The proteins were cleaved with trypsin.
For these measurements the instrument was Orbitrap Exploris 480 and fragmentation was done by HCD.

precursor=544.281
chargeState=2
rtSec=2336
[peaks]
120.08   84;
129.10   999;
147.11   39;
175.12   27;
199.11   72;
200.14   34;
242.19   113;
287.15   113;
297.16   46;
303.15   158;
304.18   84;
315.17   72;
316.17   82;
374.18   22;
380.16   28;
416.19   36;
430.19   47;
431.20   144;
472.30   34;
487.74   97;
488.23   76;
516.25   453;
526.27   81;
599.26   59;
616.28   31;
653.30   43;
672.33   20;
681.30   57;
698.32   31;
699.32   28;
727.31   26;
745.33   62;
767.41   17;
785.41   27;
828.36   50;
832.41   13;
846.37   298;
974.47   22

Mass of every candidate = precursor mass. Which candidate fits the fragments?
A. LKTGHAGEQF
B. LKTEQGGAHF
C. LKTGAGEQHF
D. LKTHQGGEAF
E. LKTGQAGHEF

Answer B: LKTEQGGAHF. Counting the matched b and y ions gives 5 for A, 10 for B, 8 for C, 5 for D and 5 for E.

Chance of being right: 99%
Labelled peaks:
imm(F)	120.08
b2	242.19
y2	303.15
y3	374.18
y9++	487.74
y5	488.23
y6-NH3	599.26
y6	616.28
y7-H2O	727.31
y7	745.33
b8-H2O	767.41
b8	785.41
y8-H2O	828.36
y8	846.37
y9	974.47